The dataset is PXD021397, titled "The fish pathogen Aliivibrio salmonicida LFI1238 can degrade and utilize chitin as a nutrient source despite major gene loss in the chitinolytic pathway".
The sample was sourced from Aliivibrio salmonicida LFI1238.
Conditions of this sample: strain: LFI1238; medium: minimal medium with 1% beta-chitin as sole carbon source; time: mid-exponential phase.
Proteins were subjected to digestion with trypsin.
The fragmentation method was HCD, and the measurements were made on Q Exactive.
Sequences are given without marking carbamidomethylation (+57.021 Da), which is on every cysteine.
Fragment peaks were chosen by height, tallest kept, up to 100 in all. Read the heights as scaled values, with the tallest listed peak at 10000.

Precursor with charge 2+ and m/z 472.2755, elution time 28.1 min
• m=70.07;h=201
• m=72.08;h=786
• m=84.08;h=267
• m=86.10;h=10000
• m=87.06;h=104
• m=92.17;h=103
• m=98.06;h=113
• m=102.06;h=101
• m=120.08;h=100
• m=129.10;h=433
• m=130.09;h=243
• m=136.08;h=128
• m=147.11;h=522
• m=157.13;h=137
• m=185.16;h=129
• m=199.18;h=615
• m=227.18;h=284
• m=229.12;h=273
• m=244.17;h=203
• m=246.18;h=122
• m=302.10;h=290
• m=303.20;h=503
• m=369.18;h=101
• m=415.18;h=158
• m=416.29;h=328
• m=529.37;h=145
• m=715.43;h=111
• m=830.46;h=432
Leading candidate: LDIGLVEGK
ID confidence: probable
Mods: none
Mass error: -2.3 ppm
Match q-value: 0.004
Protein: HTH-type transciptional regulator, LysR-family (VSAL_I0678, B6EGE7)
Residues: 142-150
Taxon: Aliivibrio salmonicida
Neutral mass: 942.536 Da
Residues whose order the peaks leave open: I3-G8
Ions assigned:
m/z 72.08: immonium V
m/z 84.08: immonium K-NH3
m/z 86.10: immonium L/I
m/z 102.06: immonium E
m/z 129.10: y1-H2O
m/z 130.09: y1-NH3
m/z 147.11: y1
m/z 229.12: b2
m/z 715.43: y7
m/z 830.46: y8